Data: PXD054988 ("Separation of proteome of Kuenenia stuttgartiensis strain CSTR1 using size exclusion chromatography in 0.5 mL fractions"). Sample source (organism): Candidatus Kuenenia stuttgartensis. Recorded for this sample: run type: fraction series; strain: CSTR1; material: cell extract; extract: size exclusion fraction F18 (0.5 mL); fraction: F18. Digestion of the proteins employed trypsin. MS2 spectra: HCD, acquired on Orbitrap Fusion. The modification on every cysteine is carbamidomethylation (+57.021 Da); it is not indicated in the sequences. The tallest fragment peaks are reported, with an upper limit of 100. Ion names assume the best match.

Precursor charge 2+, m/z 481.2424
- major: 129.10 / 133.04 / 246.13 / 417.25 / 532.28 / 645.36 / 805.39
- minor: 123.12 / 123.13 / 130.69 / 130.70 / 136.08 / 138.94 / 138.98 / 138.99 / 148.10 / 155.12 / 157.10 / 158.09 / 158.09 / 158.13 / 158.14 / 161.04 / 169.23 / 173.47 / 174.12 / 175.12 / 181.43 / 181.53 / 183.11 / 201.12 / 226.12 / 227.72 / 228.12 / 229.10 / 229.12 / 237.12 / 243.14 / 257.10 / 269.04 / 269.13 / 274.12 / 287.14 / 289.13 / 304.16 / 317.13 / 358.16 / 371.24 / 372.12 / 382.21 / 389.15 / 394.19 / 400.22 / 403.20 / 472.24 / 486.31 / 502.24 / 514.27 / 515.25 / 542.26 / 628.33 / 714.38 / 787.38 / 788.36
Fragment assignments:
| m/z | ion |
|---|---|
| 175.12 | y1 +R |
| 304.16 | y2 +E |
| 417.25 | y3 +L |
| 532.28 | y4 +D |
| 645.36 | y5 +L |
| 805.39 | y6 +C |
| 403.20 | y6++ |
| 157.10 | b2 +GV |
| 317.13 | b3 +C |
| 158.09 | y1-NH3 |
| 287.14 | y2-NH3 |
| 400.22 | y3-NH3 |
| 514.27 | y4-H2O |
| 515.25 | y4-NH3 |
| 628.33 | y5-NH3 |
| 787.38 | y6-H2O |
| 788.36 | y6-NH3 |
| 394.19 | y6-H2O++ |
| 129.10 | a2 |
| 289.13 | a3 |
| 472.24 | precursor-H2O++ |
| 201.12 | int LD-CO |
| 229.12 | int LD |
| 243.14 | int LE |
| 246.13 | int CL-CO |
| 274.12 | int CL |
| 358.16 | int DLE |
| 389.15 | int CLD |
| 502.24 | int CLDL |
| 133.04 | Imm-C(cam) |
Best match: GVCLDLER, probability 99%
Modified residues: only the fixed ones
Formula: C39H68N12O14S
Calculated monoisotopic mass: 960.4699 Da
Mass error: +0.4 ppm
Backbone bonds with an ion: 6 of 7
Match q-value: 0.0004
From protein: Similar to phosphoheptose isomerase (gmhA, Q1Q6W1)
Measured neutral mass: 960.470 Da
Order not shown by the fragments: G1-V2